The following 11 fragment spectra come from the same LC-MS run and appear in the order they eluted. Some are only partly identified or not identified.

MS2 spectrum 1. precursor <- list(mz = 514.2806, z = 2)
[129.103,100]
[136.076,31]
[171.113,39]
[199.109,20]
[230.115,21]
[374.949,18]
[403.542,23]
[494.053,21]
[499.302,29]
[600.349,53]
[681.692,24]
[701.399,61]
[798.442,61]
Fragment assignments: 499.302 -> y5, 600.349 -> y6 +T, 701.399 -> y7 +T, 230.115 -> b3 +GAT, 171.113 -> int. AV, 199.109 -> int. TP
Peptide: GATPTTGAVRP (90%)

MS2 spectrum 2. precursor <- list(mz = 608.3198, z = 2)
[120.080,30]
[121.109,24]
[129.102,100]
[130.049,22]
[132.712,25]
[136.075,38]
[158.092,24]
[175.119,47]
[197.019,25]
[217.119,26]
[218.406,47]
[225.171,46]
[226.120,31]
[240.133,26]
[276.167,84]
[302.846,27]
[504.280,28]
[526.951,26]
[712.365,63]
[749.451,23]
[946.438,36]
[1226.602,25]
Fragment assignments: 175.119 -> y1 +R, 276.167 -> y2 +T, 504.280 -> y4 +VE, 946.438 -> y8, 712.365 -> b6, 158.092 -> y1-17
Peptide: RLPETDVETR (90%)

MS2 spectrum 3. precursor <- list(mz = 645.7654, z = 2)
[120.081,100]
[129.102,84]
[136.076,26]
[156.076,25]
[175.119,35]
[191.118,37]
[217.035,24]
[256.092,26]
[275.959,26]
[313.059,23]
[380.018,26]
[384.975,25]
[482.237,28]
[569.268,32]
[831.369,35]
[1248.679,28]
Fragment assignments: 175.119 -> y1 +R, 482.237 -> y4 +SYG, 569.268 -> y5 +S, 831.369 -> y7 +FD, 120.081 -> imm F, 136.076 -> imm Y
Peptide: ADGSEFDSSYGR (90%)

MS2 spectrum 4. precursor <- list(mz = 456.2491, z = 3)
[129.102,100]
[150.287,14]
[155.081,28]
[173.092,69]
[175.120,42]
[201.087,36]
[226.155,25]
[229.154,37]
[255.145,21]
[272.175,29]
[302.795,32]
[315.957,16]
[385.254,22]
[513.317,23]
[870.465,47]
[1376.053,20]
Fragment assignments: 175.120 -> y1 +R, 272.175 -> y2 +P, 385.254 -> y3 +L, 513.317 -> y4 +Q, 870.465 -> y7 +EEV, 201.087 -> b2 +AE, 255.145 -> y2-17, 173.092 -> a2, 226.155 -> int. PK
Peptide: AEAPKEEVQLPR (99%)

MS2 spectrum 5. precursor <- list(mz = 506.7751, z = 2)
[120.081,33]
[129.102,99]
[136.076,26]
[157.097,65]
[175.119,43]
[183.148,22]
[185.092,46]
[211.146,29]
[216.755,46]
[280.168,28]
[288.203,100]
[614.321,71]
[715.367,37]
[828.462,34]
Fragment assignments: 175.119 -> y1 +R, 288.203 -> y2 +L, 614.321 -> y5 +PND, 715.367 -> y6 +T, 828.462 -> y7 +I, 185.092 -> b2 +SP, 280.168 -> b3-18, 157.097 -> a2
Peptide: SPITPNDLR (99%)

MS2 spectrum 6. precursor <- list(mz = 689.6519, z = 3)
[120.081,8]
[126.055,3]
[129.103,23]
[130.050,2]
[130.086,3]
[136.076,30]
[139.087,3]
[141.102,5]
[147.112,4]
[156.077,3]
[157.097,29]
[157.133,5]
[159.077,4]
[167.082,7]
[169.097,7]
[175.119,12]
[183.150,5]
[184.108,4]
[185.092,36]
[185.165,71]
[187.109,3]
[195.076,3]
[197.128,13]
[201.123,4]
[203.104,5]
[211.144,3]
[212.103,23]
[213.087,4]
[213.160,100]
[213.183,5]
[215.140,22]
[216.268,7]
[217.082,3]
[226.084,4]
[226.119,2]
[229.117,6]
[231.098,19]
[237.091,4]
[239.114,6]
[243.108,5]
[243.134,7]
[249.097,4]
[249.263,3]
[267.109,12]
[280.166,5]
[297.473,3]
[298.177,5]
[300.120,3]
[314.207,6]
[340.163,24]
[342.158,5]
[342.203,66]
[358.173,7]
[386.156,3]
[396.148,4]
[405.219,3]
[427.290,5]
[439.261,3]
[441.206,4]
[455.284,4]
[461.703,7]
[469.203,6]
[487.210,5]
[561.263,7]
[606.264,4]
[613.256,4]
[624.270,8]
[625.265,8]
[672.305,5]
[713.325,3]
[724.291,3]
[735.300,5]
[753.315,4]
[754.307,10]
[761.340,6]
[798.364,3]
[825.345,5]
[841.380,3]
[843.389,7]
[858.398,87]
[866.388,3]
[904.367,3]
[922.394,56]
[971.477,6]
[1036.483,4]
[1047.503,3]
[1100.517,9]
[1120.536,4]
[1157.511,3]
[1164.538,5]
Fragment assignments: 358.173 -> y3 +HTT, 487.210 -> y4 +E, 624.270 -> y5 +H, 753.315 -> y6 +E, 866.388 -> y7 +L, 1100.517 -> y9 +AY, 1157.511 -> y10 +G, 185.092 -> b2 +SP, 298.177 -> b3 +I, 203.104 -> y2-18, 340.163 -> y3-18, 469.203 -> y4-18, 606.264 -> y5-18, 735.300 -> y6-18, 167.082 -> b2-18, 280.166 -> b3-18, 157.097 -> a2, 396.148 -> int. EHE, 441.206 -> int. PNQT, 613.256 -> int. PNQTGD, 136.076 -> imm Y
Peptide: SPIPNQTGDGAYLEHEHTT (99%)

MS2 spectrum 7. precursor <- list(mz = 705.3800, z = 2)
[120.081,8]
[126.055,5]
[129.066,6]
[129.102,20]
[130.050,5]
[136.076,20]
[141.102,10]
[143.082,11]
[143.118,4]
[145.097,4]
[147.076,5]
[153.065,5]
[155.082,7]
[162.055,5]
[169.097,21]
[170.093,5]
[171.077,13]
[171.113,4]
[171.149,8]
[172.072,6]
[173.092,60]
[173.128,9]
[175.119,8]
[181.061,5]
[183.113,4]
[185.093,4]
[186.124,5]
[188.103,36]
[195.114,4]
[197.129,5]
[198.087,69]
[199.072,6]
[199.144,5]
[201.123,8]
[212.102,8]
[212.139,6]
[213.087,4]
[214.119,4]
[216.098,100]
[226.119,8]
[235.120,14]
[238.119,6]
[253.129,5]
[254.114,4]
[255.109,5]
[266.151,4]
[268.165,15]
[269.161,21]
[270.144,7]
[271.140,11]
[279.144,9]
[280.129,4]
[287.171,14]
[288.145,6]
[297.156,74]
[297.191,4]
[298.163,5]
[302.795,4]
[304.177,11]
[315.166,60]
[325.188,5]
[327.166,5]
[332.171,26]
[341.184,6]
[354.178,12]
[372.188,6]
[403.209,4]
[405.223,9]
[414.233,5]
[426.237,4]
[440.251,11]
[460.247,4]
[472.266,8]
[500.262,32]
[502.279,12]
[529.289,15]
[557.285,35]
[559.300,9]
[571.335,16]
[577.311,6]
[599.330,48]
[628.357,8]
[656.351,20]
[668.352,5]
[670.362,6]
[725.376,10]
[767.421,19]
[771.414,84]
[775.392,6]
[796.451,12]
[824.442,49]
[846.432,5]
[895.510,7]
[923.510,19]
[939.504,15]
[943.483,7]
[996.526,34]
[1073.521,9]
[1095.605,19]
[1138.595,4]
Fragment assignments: 173.092 -> y2 +PG, 440.251 -> y5 +PAV, 577.311 -> y6 +H, 771.414 -> y8 +PP, 939.504 -> y10 +PA, 996.526 -> y11 +G, 1095.605 -> y12 +V, 216.098 -> b2 +NT, 315.166 -> b3 +V, 414.233 -> b4 +V, 1138.595 -> b12, 155.082 -> y2-18, 325.188 -> y4-18, 198.087 -> b2-18, 199.072 -> b2-17, 297.156 -> b3-18, 188.103 -> a2, 287.171 -> a3, 141.102 -> int. PA-28, 143.118 -> int. AV-28, 169.097 -> int. PA, 171.113 -> int. AV, 171.149 -> int. VV-28, 173.128 -> int. TV-28, 183.113 -> int. TV-18, 195.114 -> int. PP, 197.129 -> int. VP, 199.144 -> int. VV, 201.123 -> int. TV, 226.119 -> int. GPA, 235.120 -> int. PH, 266.151 -> int. PAP, 268.165 -> int. PAV, 332.171 -> int. PPH, 403.209 -> int. APPH, 405.223 -> int. HPAV, 500.262 -> int. PAPPH, 502.279 -> int. PHPAV, 599.330 -> int. PPHPAV
Peptide: NTVVGPAPPHPAVPG (99%)

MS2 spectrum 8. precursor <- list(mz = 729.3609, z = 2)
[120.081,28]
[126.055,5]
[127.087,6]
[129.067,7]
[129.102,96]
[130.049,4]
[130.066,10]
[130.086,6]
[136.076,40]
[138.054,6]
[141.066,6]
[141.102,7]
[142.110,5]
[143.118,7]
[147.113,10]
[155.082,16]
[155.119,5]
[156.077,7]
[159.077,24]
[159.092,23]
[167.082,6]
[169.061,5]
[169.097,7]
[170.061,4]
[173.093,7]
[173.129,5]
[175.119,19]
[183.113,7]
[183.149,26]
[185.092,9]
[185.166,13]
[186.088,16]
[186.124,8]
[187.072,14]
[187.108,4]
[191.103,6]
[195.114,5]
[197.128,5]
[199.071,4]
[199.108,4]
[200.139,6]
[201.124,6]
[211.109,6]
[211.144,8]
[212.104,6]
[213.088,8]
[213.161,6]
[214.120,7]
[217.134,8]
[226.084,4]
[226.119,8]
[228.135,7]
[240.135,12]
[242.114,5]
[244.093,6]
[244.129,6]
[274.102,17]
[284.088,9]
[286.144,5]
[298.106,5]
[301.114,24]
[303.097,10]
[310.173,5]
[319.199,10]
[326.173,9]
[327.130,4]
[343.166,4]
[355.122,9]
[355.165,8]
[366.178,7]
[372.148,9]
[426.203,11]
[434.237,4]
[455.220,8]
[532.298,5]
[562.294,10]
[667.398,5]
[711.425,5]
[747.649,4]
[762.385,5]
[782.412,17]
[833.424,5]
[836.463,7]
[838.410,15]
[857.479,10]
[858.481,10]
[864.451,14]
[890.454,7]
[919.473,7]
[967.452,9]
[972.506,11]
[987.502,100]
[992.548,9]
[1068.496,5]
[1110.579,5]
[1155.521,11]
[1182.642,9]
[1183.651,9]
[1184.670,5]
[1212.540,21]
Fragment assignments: 175.119 -> y1 +R, 762.385 -> y7, 833.424 -> y8 +A, 890.454 -> y9 +G, 987.502 -> y10 +P, 186.088 -> b2 +GQ, 301.114 -> b3 +D, 372.148 -> b4 +A, 169.061 -> b2-17, 284.088 -> b3-17, 355.122 -> b4-17, 226.119 -> int. PGA, 159.092 -> imm W
Peptide: GQDAVPGASAAWTAR (99%)

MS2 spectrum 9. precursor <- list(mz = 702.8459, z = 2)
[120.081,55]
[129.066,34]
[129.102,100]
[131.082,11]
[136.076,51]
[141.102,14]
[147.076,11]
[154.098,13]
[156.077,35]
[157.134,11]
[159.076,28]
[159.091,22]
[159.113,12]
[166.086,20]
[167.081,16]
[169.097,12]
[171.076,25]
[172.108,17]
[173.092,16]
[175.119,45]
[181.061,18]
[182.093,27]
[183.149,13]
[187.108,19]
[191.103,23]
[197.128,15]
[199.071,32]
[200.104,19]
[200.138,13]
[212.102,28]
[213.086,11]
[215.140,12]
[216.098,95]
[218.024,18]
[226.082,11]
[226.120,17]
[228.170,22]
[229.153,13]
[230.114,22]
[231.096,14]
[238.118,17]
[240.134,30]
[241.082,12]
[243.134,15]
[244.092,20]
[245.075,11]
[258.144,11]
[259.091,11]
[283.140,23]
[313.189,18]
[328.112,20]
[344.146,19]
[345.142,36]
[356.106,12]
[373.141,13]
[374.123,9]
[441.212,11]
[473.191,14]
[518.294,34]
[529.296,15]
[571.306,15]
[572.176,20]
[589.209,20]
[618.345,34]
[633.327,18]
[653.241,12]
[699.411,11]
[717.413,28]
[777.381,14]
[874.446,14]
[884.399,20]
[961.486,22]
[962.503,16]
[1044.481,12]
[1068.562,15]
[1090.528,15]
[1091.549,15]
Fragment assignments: 191.103 -> y2 +TA, 618.345 -> y6, 717.413 -> y7 +V, 216.098 -> b2 +TN, 345.142 -> b3 +E, 589.209 -> b5 +ED, 1044.481 -> b9, 173.092 -> y2-18, 230.114 -> y3-18, 699.411 -> y7-18, 199.071 -> b2-17, 328.112 -> b3-17, 572.176 -> b5-17, 344.146 -> int. EDV
Peptide: TNEEDVVKEIGTA (99%)

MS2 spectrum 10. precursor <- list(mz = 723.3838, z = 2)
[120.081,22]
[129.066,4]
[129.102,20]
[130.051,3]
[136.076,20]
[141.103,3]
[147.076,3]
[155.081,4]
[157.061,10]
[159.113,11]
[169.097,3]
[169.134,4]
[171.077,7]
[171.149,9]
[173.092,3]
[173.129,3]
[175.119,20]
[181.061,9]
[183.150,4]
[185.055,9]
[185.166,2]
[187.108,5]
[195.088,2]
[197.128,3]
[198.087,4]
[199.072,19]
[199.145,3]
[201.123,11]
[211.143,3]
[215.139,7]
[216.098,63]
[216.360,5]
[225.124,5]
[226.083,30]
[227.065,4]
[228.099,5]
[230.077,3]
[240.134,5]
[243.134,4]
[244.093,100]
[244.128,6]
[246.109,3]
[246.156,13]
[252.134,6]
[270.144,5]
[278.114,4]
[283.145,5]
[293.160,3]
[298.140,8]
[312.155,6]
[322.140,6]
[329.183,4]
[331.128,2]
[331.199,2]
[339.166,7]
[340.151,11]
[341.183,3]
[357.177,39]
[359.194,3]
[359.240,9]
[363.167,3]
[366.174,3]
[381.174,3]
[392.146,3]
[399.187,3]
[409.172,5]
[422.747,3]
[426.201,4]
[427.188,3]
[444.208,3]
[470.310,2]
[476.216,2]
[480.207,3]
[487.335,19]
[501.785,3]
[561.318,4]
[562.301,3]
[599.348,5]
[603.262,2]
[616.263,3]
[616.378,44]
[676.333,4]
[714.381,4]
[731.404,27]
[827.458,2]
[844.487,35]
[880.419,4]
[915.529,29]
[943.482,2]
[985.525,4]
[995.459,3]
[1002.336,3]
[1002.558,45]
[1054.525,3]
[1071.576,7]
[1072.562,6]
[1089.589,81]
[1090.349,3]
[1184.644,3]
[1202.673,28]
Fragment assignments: 175.119 -> y1 +R, 246.156 -> y2 +A, 359.240 -> y3 +I, 487.335 -> y4 +K, 616.378 -> y5 +E, 731.404 -> y6 +D, 844.487 -> y7 +L, 422.747 -> y7^2, 915.529 -> y8 +A, 1002.558 -> y9 +S, 501.785 -> y9^2, 1089.589 -> y10 +S, 1202.673 -> y11 +L, 244.093 -> b2 +NE, 357.177 -> b3 +L, 444.208 -> b4 +S, 470.310 -> y4-17, 599.348 -> y5-17, 827.458 -> y7-17, 985.525 -> y9-17, 1071.576 -> y10-18, 1072.562 -> y10-17, 226.083 -> b2-18, 227.065 -> b2-17, 339.166 -> b3-18, 340.151 -> b3-17, 426.201 -> b4-18, 216.098 -> a2, 329.183 -> a3, 714.381 -> precursor-18^2, 173.129 -> int. LS-28, 201.123 -> int. LS, 215.139 -> int. EL-28, 225.124 -> int. EL-18, 228.099 -> int. SSA-18, 243.134 -> int. EL, 246.109 -> int. SSA, 359.194 -> int. LSSA
Peptide: NELSSALDEKIAR (99%)

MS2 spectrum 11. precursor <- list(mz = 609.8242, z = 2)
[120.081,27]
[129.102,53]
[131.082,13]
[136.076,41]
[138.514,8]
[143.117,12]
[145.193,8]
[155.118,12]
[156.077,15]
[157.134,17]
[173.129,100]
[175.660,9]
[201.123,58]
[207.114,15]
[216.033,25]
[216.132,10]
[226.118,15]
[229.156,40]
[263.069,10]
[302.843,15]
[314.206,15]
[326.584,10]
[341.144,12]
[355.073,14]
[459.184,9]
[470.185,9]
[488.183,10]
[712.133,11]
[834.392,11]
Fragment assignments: 229.156 -> y2 +PL, 834.392 -> y7, 201.123 -> b2 +SL, 314.206 -> b3 +L, 173.129 -> a2
Peptide: SLLATM[Oxidation]DNKPL (60%)

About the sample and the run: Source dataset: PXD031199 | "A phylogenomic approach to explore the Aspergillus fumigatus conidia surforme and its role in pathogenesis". Conditions of this sample: material: conidial surface peptides (trypsin shaving); medium: potato dextrose agar. The digesting enzyme was trypsin. MS instrument: Q Exactive HF.